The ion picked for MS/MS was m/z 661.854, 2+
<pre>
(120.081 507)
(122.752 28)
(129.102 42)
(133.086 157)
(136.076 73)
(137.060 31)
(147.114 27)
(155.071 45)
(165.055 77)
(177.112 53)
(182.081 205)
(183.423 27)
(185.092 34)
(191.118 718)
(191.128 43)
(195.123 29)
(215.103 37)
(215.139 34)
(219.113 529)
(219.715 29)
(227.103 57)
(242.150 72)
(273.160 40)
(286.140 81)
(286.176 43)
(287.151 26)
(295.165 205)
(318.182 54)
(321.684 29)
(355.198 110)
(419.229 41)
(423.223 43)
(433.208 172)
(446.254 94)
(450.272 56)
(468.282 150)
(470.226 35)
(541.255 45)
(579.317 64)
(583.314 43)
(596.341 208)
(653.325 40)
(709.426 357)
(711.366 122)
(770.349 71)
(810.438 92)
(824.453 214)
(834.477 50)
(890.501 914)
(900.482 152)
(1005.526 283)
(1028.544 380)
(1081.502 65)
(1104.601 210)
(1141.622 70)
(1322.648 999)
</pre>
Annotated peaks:
y1 182.08
y2 295.17
y3 423.22
y7 890.50
y8 1005.53
y9 1104.60
b2 219.11
b3 318.18
b4 433.21
b8 900.48
b9 1028.54
b10 1141.62
y10-18^2 579.32
a2 191.12
internal-VD 215.10
internal-PE 227.10
internal-IQ 242.15
internal-AVD 286.14
internal-PEK 355.20
internal-PEKI 468.28
internal-DPEK 470.23
internal-PEKIQ 596.34
internal-PEKIQL 709.43
Imm-F 120.08
Imm-Y 136.08
Candidate sequences:
- FAVDPEKIQLY [0.99]
Modifications: none | Theoretical neutral mass: 1321.6918 Da | Explained intensity: 68% | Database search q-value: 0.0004 | Protein: Glutamine and serine-rich protein 1 (QSER1, Q2KHR3) | Residues: 1659-1669 | Precursor neutral mass: 1321.693 Da

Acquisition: This sample is of Homo sapiens origin. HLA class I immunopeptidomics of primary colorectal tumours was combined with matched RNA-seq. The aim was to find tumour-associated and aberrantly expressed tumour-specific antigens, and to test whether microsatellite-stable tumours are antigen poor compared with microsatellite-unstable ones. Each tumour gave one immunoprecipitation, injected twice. The sample: material: primary tumor tissue (colon); clinical group: colorectal adenocarcinoma; extract: HLA class I peptides (W6/32 immunoprecipitation). Proteolytic digestion was not part of the sample preparation. Spectra were acquired on Orbitrap Ascend.